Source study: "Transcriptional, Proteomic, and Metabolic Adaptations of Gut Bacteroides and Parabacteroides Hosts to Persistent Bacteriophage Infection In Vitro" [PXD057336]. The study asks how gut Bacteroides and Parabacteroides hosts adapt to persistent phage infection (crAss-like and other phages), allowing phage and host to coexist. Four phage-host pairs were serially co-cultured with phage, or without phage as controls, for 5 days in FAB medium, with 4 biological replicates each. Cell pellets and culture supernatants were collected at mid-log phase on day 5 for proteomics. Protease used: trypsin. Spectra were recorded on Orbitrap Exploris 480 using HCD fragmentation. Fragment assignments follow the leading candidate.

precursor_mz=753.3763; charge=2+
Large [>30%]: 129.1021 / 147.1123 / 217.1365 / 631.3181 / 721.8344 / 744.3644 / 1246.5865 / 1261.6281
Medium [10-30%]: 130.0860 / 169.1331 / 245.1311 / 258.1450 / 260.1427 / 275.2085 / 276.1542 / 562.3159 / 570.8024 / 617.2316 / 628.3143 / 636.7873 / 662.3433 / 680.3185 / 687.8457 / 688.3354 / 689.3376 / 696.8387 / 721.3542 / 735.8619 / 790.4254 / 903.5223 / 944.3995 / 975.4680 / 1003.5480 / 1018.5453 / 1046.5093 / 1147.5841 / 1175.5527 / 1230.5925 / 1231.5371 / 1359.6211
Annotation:
  129.1021 y1-H2O
  744.3644 prec-H2O++
  631.3181 y10++
  1261.6281 y10
  217.1365 a2
  147.1123 y1
  696.8387 y11++
  276.1542 y2
  1230.5925 b10
  680.3185 b11++
  245.1311 b2
  1359.6211 b11
  687.8457 y11-H2O++
  1018.5453 y8
  258.1450 y2-H2O
  130.0860 y1-NH3
  662.3433 y5
  790.4254 y6
  688.3354 y11-NH3++
  903.5223 y7
  1147.5841 y9
Top hit: LMNEDIKEKEEK, 0.99
Elemental formula: C63H108N16O24S | Calculated mass: 1504.7443 Da | From protein: Energy-dependent translational throttle protein EttA (ettA, A0A6N2RKV7) | Position in protein: 308-319 | Protein's organism: Bacteroides intestinalis | Measured neutral mass: 1504.738 Da | Stretches of unproven order: E8-E10